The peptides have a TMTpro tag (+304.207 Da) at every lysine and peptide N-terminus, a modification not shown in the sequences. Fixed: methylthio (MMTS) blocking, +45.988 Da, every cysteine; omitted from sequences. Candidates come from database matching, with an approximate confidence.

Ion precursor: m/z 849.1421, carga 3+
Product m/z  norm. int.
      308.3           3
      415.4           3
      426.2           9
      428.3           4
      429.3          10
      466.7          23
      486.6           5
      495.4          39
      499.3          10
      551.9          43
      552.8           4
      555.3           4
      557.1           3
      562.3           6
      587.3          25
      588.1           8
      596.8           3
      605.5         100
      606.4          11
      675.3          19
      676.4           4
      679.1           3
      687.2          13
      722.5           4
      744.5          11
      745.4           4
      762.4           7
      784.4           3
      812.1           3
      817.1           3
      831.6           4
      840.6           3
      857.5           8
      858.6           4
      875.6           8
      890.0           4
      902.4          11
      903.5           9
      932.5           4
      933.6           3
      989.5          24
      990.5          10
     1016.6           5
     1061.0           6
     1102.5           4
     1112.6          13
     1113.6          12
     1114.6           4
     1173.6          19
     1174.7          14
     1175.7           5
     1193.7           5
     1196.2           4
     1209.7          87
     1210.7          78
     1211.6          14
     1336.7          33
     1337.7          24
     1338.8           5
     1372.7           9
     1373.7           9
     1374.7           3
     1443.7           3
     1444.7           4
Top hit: EQISIGGLAYPPLPLHEGPPR
Confidence: 0.99
Could also be: none close
Formula: C111[13C]7H186N28[15N]2O32
Calculated mass: 2544.4025 Da
Explained intensity: 80%
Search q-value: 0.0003
Species: Homo sapiens
Neutral mass: 2544.404 Da
Peak annotations: 426.2: y4 | 466.7: b6^2 | 495.4: b7^2 | 551.9: b8^2 or y16-H2O^3 | 555.3: y5 | 562.3: b2 | 587.3: b9^2 | 605.5: y11^2 | 675.3: b3 or y6-NH3 | 687.2: y12^2 | 722.5: y13^2 | 744.5: b4-H2O | 762.4: b4 | 857.5: b5-H2O | 858.6: b5-H2O isotope | 875.6: b5 | 902.4: y8 | 932.5: b6 | 989.5: b7 | 990.5: b7 isotope | 1102.5: b8 | 1112.6: y10 | 1173.6: b9 | 1174.7: b9 isotope | 1209.7: y11 | 1210.7: y11 isotope | 1336.7: b10 | 1337.7: b10 isotope | 1372.7: y12 | 1373.7: y12 isotope | 1443.7: y13 | 1444.7: y13 isotope

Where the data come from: The sample analysed here came from Homo sapiens. Sample conditions: strain: neuroblastoma cell line expressing inducible ALK-BirA*; material: cells; extract: streptavidin pull-down of biotinylated proteins. Cleaved with trypsin. For these measurements the instrument was Orbitrap Fusion Lumos and fragmentation was done by CID. Expect fragment mass errors of up to 0.5 m/z.